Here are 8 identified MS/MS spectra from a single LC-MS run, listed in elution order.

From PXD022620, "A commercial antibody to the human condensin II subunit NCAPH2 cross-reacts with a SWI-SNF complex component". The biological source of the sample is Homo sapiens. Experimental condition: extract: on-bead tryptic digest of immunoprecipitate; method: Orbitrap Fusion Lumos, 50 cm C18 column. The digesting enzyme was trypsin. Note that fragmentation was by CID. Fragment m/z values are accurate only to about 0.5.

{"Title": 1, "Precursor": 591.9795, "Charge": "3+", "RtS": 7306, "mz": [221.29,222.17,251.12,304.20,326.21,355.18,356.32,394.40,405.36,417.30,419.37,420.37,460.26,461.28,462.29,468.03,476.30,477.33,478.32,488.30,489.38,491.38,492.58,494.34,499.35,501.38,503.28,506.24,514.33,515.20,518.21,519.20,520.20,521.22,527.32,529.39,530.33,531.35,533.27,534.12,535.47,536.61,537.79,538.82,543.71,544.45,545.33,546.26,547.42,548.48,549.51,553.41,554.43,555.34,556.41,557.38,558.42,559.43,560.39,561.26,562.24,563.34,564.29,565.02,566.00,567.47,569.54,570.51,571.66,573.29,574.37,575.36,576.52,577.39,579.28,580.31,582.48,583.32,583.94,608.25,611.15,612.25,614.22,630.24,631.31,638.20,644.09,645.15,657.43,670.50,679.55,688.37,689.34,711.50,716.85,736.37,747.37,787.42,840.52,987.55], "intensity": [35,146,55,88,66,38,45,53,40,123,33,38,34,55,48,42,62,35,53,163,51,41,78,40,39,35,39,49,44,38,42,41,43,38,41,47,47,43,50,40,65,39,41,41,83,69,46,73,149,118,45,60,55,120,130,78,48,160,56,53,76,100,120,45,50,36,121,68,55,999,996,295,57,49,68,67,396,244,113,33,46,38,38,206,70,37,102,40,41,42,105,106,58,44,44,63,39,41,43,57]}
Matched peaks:
304.20	y(2)+
417.30	y(3)+
488.30	y(4)+
489.38	y(4)+ iso1
543.71	b(10)++
559.43	y(5)+
560.39	y(5)+ iso1
564.29	y(10)-NH3++ or y(10)-H2O++
573.29	y(10)++
630.24	b(6)+
631.31	b(6)+ iso1
644.09	b(12)++
679.55	b(13)++
688.37	y(6)+
689.34	y(6)+ iso1
787.42	y(7)+
840.52	b(8)+
987.55	b(9)+
What it could be:
1) GIDQCIPLFVEAALER (confidence 0.90)

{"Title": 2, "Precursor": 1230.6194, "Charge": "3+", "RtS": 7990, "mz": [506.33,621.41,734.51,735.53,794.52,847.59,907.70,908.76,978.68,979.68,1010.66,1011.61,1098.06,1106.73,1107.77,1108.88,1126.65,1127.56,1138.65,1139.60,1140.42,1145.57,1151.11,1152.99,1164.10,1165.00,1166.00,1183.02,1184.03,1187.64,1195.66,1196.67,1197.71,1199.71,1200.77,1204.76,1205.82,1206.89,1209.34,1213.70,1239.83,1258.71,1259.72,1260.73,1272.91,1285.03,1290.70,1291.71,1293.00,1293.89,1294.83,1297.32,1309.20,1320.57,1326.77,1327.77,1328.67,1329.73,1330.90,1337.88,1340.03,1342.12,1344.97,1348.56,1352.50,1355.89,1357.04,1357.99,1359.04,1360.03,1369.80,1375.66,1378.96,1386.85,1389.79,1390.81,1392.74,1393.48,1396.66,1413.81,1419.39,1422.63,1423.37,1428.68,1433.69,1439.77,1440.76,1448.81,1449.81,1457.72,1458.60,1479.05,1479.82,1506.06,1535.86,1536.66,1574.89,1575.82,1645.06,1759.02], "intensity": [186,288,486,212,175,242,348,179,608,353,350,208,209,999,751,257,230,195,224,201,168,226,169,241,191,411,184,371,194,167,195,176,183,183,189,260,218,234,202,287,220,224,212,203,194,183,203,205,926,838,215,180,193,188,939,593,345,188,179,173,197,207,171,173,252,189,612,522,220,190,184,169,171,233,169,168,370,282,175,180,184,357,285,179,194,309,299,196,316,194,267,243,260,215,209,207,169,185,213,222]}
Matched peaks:
506.33	y(4)+
621.41	y(5)+
734.51	y(6)+
735.53	y(6)+ iso1
794.52	b(8)+
847.59	y(7)+
907.70	b(9)+
908.76	b(9)+ iso1
978.68	b(10)+
979.68	b(10)+ iso1
1010.66	y(8)+
1011.61	y(8)+ iso1
1106.73	b(11)+
1107.77	b(11)+ iso1
1138.65	y(9)+
1139.60	y(9)+ iso1
1151.11	y(21)++
1183.02	b(24)++
1239.83	y(10)+
1293.00	y(24)++
1326.77	y(11)+
1327.77	y(11)+ iso1
1357.04	y(25)++
1389.79	b(14)+
1390.81	b(14)+ iso1
1422.63	b(28)++
1439.77	y(12)+
1440.76	y(12)+ iso1
1448.81	y(27)++
1479.05	b(29)++
1645.06	b(17)+
1759.02	y(15)+
What it could be:
1) VQEPGAVLLAQPGEALAEASGDFISTQYILDCVER (confidence 0.90)

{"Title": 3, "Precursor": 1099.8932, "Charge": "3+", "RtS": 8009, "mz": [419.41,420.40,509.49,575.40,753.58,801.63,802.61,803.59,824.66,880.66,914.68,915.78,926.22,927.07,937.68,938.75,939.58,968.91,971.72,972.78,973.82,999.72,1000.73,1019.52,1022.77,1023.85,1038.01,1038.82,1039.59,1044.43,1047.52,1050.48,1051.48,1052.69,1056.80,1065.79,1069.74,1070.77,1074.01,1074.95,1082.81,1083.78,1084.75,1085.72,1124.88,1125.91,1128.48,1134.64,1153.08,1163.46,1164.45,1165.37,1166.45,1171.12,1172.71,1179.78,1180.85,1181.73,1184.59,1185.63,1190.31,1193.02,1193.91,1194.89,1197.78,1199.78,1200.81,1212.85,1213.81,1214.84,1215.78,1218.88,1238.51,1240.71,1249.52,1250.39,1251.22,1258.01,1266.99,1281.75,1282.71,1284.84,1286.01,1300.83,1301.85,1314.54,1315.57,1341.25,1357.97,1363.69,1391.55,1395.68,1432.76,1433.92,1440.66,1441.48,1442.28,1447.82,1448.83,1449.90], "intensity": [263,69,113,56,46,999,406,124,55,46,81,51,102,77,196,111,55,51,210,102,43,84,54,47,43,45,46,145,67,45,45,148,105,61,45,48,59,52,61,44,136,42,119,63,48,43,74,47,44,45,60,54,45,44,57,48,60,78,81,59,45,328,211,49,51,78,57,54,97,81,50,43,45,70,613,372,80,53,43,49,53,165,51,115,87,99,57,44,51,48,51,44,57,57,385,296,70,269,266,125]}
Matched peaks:
419.41	y(3)+
420.40	y(3)+ iso1
509.49	b(5)+
575.40	y(5)+
753.58	b(7)+
801.63	y(7)+
802.61	y(7)+ iso1
824.66	b(8)+
914.68	y(8)+
915.78	y(8)+ iso1
926.22	y(16)++
937.68	b(9)+
938.75	b(9)+ iso1
971.72	y(9)+
972.78	y(9)+ iso1
999.72	y(17)++
1050.48	b(18)++
1084.75	b(10)+
1085.72	b(10)+ iso1
1193.02	b(21)++
1199.78	y(11)+
1200.81	y(11)+ iso1
1213.81	b(11)+
1214.84	b(11)+ iso1
1249.52	b(22)++
1300.83	b(12)+
1301.85	b(12)+ iso1
1440.66	b(26)++
1447.82	b(13)+
1448.83	b(13)+ iso1
What it could be:
1) [-17.0265]-QAVKVPFALFESFPEDFYVEGLPEGVPFR (confidence 0.99)
Explained intensity: 53%

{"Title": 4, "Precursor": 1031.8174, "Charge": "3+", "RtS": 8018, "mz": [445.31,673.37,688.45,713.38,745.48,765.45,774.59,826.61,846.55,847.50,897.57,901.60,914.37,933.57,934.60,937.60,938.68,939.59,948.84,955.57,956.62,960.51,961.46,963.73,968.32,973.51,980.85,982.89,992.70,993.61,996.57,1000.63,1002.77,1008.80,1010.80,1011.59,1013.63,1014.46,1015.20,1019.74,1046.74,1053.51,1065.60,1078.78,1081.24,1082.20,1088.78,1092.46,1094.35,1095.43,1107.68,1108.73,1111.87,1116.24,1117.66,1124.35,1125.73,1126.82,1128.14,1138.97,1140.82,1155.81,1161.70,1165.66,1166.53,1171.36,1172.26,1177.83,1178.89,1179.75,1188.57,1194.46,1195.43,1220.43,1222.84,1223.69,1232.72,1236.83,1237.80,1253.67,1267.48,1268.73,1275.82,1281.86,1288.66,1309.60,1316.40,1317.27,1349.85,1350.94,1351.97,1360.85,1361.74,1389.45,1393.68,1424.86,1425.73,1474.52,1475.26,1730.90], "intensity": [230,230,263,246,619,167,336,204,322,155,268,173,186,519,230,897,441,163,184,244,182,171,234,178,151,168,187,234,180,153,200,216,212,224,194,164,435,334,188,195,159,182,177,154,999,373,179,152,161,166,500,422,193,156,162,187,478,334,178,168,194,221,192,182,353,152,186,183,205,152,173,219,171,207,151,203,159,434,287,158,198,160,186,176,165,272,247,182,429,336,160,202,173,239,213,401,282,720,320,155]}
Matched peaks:
445.31	y(5)+
688.45	y(8)+
745.48	y(9)+
765.45	b(7)+
826.61	b(15)-H2O++
846.55	y(10)+
847.50	y(10)+ iso1
933.57	y(11)+
934.60	y(11)+ iso1
960.51	b(17)++
961.46	b(9)+
1046.74	y(12)+
1081.24	b(19)++
1275.82	b(24)++
1360.85	b(26)++
1389.45	b(27)++
1393.68	b(13)+
1424.86	b(28)++ or y(15)+
1474.52	b(29)++
What it could be:
1) FNVGEDCPVFDGLFEFCQLSTGGSVAGAVK (confidence 0.90)

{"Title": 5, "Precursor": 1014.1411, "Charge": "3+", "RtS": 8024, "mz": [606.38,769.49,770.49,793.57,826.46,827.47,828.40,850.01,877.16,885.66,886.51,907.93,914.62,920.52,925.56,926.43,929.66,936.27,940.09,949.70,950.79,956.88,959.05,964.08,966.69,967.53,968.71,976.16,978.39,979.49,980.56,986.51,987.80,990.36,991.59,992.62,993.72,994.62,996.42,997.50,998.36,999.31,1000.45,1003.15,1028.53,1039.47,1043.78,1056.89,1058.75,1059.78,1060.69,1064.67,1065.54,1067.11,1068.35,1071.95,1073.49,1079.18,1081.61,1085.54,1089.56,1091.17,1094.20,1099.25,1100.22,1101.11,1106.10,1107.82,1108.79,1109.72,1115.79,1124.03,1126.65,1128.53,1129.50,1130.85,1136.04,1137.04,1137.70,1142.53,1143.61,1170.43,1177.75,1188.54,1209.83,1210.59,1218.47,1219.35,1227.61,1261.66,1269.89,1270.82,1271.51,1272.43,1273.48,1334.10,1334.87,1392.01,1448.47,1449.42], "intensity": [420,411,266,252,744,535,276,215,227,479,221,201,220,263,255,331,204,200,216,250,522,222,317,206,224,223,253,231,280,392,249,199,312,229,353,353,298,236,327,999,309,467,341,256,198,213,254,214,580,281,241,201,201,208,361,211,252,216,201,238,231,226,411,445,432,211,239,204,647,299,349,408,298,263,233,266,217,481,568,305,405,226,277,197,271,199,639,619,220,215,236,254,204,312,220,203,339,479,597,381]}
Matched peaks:
606.38	y(6)+
769.49	y(7)+
770.49	y(7)+ iso1
826.46	y(8)+
850.01	b(14)++
885.66	b(15)++
925.56	y(9)+
987.80	y(18)++
1028.53	y(10)+
1058.75	b(18)++
1142.53	y(11)+
1218.47	b(21)++
1269.89	b(22)++
1271.51	y(12)+
What it could be:
1) DWNPKPLDTFLEELAENCVGYCGADIK (confidence 0.90)

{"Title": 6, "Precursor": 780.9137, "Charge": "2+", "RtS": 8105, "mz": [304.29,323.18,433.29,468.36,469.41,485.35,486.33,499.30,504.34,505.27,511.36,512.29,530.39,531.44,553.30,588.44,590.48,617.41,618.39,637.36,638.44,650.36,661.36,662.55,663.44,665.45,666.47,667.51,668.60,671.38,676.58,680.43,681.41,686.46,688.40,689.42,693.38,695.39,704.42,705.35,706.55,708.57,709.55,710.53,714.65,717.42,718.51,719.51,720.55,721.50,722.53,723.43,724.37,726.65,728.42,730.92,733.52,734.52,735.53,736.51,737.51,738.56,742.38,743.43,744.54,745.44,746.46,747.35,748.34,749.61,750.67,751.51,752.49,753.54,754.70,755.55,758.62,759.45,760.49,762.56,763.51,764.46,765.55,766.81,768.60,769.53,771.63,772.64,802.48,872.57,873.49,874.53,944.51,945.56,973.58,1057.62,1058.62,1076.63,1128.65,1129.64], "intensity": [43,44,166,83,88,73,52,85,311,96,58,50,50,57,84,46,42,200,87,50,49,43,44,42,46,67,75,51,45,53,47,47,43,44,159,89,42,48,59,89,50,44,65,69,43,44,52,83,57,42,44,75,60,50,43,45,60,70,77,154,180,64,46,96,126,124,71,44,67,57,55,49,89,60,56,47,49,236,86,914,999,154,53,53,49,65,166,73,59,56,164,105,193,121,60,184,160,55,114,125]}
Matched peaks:
304.29	y(2)+
433.29	y(3)+
468.36	b(4)-NH3+
485.35	b(4)+
504.34	y(4)+
505.27	y(4)+ iso1
588.44	b(5)+
617.41	y(5)+
618.39	y(5)+ iso1
661.36	a(6)+
688.40	y(6)+
689.42	b(6)+
742.38	y(7)-NH3+
759.45	y(7)+
760.49	y(7)+ iso1
802.48	b(7)+
872.57	y(8)+
873.49	b(8)+
874.53	b(8)+ iso1
944.51	b(9)+
945.56	b(9)+ iso1
973.58	y(9)+
1057.62	b(10)+
1076.63	y(10)+
1128.65	b(11)+
What it could be:
1) [-17.0265]-QLIFCTLAALAEER (confidence 0.90)

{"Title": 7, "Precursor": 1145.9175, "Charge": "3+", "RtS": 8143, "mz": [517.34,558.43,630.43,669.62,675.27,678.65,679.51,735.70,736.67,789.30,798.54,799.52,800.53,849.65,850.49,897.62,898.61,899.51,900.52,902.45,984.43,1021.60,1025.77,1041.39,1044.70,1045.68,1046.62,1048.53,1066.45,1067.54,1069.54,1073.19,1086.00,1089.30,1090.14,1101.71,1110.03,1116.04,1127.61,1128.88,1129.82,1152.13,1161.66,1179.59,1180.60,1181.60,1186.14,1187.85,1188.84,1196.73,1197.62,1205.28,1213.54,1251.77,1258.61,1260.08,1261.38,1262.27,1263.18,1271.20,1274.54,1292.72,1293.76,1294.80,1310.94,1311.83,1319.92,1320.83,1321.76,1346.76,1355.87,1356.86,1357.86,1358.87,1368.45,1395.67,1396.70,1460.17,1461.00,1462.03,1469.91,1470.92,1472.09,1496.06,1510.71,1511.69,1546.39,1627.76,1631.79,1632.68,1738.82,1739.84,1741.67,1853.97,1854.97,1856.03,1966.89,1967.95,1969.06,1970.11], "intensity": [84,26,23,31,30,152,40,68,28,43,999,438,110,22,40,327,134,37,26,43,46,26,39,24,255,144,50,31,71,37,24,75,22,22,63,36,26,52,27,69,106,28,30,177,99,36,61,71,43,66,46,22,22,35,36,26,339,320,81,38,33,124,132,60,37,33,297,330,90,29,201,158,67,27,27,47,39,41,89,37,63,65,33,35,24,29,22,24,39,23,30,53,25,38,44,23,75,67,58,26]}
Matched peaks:
517.34	y(5)+
630.43	y(6)+
678.65	y(13)++
798.54	y(8)+
799.52	y(8)+ iso1
849.65	y(16)++
850.49	b(7)+
897.62	y(9)+
898.61	y(9)+ iso1
1044.70	y(10)+
1045.68	y(10)+ iso1
1048.53	b(9)-H2O+
1066.45	b(9)+
1067.54	b(9)+ iso1
1161.66	b(10)-H2O+
1179.59	b(10)+
1180.60	b(10)+ iso1
1196.73	b(21)++
1261.38	b(22)-H2O++
1292.72	b(11)+
1293.76	y(24)++
1319.92	b(23)++
1355.87	y(13)+
1356.86	y(13)+ iso1
1395.67	b(12)+
1396.70	b(12)+ iso1
1469.91	y(14)+
1470.92	y(14)+ iso1
1510.71	b(13)+
1738.82	b(15)+
1853.97	b(16)+
1854.97	b(16)+ iso1
1966.89	b(17)+
1967.95	b(17)+ iso1
What it could be:
1) LMTPEMFSEILCDDLDLNPLTFVPAIASAIR (confidence 0.90)

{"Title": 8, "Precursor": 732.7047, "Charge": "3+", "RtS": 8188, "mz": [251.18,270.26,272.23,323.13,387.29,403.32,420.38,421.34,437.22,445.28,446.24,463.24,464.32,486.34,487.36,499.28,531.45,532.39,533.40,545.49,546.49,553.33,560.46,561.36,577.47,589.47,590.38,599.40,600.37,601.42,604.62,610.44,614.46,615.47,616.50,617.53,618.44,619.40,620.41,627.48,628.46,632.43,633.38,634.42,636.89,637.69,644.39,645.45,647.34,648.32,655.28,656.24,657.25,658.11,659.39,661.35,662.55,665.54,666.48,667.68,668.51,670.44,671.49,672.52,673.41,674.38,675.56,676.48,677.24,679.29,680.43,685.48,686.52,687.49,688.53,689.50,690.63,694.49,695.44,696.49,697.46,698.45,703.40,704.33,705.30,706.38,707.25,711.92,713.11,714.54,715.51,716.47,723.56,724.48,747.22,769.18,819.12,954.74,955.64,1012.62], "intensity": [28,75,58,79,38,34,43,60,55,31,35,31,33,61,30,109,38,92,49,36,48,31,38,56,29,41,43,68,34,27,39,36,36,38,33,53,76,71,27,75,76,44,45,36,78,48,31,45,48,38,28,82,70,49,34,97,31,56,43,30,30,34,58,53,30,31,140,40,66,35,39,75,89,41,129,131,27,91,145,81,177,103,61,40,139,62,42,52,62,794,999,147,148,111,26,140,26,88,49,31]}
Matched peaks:
272.23	y(2)+
387.29	y(3)+
486.34	y(4)+
599.40	y(5)+
618.44	b(5)+
661.35	a(6)+
689.50	b(6)+
714.54	b(13)++
954.74	y(18)++
What it could be:
1) [+42.0106]-MDPECAQLLPALCAVLVDPR (confidence 0.90)